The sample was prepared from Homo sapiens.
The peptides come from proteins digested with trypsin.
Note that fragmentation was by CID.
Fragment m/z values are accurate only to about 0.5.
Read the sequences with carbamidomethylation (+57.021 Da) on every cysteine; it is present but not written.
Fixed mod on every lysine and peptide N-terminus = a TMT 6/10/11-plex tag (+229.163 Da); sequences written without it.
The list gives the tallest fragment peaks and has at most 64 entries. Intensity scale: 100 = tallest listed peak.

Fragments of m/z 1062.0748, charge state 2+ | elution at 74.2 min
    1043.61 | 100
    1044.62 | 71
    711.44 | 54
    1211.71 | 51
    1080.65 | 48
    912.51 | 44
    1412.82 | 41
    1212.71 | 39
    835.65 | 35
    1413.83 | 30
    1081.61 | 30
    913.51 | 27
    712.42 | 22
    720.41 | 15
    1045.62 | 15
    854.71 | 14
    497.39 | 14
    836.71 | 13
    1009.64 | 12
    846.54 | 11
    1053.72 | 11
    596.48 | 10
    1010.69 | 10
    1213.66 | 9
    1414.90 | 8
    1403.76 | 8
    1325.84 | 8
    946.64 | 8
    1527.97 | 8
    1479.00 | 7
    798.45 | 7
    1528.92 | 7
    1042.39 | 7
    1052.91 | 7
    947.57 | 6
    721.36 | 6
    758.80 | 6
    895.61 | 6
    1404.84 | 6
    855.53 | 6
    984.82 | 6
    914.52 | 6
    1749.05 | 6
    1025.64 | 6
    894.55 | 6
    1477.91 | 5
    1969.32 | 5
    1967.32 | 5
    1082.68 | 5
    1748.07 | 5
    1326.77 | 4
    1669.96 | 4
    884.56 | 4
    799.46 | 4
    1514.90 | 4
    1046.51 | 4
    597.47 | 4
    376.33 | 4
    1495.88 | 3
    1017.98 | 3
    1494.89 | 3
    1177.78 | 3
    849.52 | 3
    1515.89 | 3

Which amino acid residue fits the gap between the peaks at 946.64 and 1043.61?
The residue matching the gap of 96.97 is proline (P), residue mass 97.05.

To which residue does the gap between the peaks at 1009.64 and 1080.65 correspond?
The difference is 71.01, which corresponds to alanine (A), residue mass 71.04.

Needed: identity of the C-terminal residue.
K, lysine.

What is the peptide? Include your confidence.
PGLVDSNPAPPESQEK
Chance of being right: 99%

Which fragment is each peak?
1043.61 (y7) | 1044.62 (y7 iso1) | 711.44 (b5) | 1211.71 (y9) | 1080.65 (b9) | 912.51 (b7) | 1412.82 (y11) | 1212.71 (y9 iso1) | 1413.83 (y11 iso1) | 1081.61 (b9 iso1) | 913.51 (b7 iso1) | 712.42 (b5 iso1) | 720.41 (y4) | 497.39 (b3) | 1009.64 (b8) | 596.48 (b4) | 1010.69 (b8 iso1) | 1403.76 (b12) | 1325.84 (y10) | 946.64 (y6) | 798.45 (b6) | 721.36 (y4 iso1) | 895.61 (b7-NH3) | 1404.84 (b12 iso1) | 1749.05 (b15 iso1) | 1025.64 (y7-H2O) | 894.55 (b7-H2O) | 1748.07 (b15) | 1326.77 (y10 iso1) | 884.56 (a7) | 799.46 (b6 iso1) | 597.47 (b4 iso1) | 376.33 (y1) | 1177.78 (b10) | 849.52 (y5)